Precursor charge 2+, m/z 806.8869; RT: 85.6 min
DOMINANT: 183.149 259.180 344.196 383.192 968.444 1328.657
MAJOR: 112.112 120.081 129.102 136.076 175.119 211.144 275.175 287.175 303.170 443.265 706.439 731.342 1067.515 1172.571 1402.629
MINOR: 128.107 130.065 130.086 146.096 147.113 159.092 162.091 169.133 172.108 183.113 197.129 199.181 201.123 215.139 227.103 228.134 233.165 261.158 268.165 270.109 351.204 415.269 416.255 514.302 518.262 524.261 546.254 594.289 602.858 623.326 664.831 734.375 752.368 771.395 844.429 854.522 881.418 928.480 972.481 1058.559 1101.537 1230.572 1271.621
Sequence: [Delta:H(2)C(2)]-IAGDYVSEEVWYR - high
PTMs: an acetaldehyde adduct on the N-terminus; Monoisotopic mass: 1611.7569 Da; Intensity explained: 35%; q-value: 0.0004
Peak annotations:
| m/z | ion |
|---|---|
| 112.112 | a(1) |
| 136.076 | imm Y |
| 159.092 | imm W |
| 175.119 | y(1) |
| 183.149 | a(2) |
| 211.144 | b(2) |
| 268.165 | b(3) |
| 383.192 | b(4) |
| 518.262 | a(5) |
| 524.261 | y(3) |
| 546.254 | b(5) |
| 623.326 | y(4) |
| 752.368 | y(5) |
| 881.418 | y(6) |
| 968.444 | y(7) |
| 1067.515 | y(8) |
| 1230.572 | y(9) |
| 1402.629 | y(11) |

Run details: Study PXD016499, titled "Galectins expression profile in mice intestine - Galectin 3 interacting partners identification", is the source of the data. Organism: Mus musculus. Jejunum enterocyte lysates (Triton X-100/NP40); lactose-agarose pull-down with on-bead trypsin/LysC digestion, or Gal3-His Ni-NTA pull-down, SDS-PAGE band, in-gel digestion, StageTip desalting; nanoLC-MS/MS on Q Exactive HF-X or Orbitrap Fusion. The sample: strain: C57BL/6; material: jejunum enterocytes. The digestion used trypsin. Fragmentation method: HCD.